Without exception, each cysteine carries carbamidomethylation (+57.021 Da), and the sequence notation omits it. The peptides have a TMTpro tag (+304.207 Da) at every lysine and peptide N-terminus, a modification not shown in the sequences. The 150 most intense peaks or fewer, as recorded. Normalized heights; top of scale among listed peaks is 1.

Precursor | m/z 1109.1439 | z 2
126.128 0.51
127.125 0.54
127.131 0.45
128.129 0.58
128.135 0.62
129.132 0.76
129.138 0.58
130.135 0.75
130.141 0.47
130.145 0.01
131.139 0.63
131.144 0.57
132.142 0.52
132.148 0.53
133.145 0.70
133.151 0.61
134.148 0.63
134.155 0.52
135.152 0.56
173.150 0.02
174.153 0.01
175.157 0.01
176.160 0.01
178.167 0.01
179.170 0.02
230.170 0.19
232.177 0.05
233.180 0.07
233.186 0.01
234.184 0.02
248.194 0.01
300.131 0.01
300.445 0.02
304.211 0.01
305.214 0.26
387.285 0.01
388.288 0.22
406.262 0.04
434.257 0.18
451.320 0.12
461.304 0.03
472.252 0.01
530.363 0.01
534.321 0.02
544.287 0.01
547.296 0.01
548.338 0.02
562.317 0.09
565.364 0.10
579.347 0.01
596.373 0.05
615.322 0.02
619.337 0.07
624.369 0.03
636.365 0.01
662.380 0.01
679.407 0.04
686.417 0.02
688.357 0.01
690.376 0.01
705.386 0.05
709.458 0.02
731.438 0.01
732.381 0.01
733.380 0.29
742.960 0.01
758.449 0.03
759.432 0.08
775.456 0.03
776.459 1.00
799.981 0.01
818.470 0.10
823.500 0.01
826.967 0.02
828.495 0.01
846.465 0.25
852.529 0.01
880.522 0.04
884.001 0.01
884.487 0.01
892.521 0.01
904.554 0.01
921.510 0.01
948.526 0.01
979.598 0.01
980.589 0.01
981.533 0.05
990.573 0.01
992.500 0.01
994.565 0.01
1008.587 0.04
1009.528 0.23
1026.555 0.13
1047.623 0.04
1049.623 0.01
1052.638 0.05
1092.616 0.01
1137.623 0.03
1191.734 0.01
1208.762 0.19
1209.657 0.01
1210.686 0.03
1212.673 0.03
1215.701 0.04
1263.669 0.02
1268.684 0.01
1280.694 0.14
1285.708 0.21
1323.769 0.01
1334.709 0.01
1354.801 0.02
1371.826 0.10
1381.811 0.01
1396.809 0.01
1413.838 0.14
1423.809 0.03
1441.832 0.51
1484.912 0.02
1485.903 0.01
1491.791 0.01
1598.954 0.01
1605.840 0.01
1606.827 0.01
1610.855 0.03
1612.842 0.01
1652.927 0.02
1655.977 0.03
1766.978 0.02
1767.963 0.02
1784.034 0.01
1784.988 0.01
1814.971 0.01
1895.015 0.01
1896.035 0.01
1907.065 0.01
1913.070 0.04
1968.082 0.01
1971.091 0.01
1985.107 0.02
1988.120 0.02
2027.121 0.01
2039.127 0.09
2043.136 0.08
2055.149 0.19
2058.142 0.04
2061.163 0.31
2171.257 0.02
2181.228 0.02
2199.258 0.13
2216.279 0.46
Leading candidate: EQGNIYKPNNK - 99%
Mods: only the fixed ones | Formula: C80[13C]21H164N20[15N]6O28 | Mass error: -0.1 ppm | Share of listed intensity explained: 81% | Bonds covered: 10 of 10 | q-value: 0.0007 | Species: Homo sapiens
Fragment ions:
126.128  reporter ion
127.125  reporter ion
127.131  reporter ion
128.129  reporter ion
128.135  reporter ion
129.132  reporter ion
129.138  reporter ion
130.135  reporter ion
130.141  reporter ion
130.145  reporter ion
131.139  reporter ion
131.144  reporter ion
132.142  reporter ion
132.148  reporter ion
133.145  reporter ion
133.151  reporter ion
134.148  reporter ion
134.155  reporter ion
135.152  reporter ion
300.131  int. QGN
305.214  whole tag
406.262  a1
434.257  b1
451.320  y1
530.363  int. KP
534.321  a2
548.338  y2-NH3
562.317  b2
565.364  y2
596.373  y5-NH3++
619.337  b3
662.380  y3-NH3
679.407  y3
686.417  y6++
705.386  a4
709.458  int. IYK
733.380  b4
742.960  y7++
758.449  y4-H2O
759.432  y4-NH3
776.459  y4
799.981  y8++
818.470  a5
823.500  int. NIYK
826.967  b9++
828.495  y9++
846.465  b5
892.521  y10++
981.533  a6
992.500  b6-NH3
1009.528  b6
1191.734  y5-NH3
1208.762  y5
1354.801  y6-NH3
1371.826  y6
1413.838  a7
1423.809  b7-H2O
1441.832  b7
1484.912  y7
1485.903  y7 isotope
1598.954  y8
1652.927  b9
1655.977  y9
1766.978  b10
1784.034  y10

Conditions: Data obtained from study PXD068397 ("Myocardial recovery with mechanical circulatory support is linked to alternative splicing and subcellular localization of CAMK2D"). Origin (species): Homo sapiens. enzyme=trypsin. The measurements were made on Q Exactive HF-X. These are deconvoluted peaks, so an ion of higher charge, the precursor included, can appear at its 1+ m/z.